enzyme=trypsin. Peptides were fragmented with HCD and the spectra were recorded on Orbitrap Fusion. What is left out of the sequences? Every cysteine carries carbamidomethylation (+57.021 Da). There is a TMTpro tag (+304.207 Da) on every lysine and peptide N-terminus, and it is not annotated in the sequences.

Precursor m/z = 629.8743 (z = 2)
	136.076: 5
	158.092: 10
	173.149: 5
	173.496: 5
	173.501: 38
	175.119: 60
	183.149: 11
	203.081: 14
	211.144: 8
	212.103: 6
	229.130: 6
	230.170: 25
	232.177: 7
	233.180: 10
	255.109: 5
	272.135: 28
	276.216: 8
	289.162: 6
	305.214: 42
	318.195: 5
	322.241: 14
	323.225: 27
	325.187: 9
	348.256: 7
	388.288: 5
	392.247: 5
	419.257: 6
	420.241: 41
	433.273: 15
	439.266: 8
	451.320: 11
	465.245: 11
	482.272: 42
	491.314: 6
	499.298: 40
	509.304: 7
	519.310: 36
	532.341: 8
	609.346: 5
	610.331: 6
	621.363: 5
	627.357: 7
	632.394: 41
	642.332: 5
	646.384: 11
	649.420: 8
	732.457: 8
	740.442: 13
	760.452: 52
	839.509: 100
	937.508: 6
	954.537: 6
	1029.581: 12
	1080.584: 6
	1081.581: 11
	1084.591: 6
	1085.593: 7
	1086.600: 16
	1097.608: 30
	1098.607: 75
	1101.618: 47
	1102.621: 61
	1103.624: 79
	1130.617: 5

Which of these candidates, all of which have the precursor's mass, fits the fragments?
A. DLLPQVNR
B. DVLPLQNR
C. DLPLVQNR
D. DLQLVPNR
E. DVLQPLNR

E; DVLQPLNR. Count of matched b and y ions: 4 for A, 8 for B, 4 for C, 4 for D and 10 for E.

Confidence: 0.99
Matched peaks: y1 at 175.119, y2 at 289.162, y4 at 499.298, y5 at 627.357, y6 at 740.442, y7 at 839.509, b1 at 420.241, b2 at 519.310, b3 at 632.394, b4 at 760.452, y1-NH3 at 158.092, y2-NH3 at 272.135, y4-NH3 at 482.272, y5-NH3 at 610.331, a1 at 392.247, a2 at 491.314, a4 at 732.457, p-NH3²⁺ at 621.363, internal PL-CO at 183.149, internal PL at 211.144, internal PLN at 325.187, intact tag at 305.214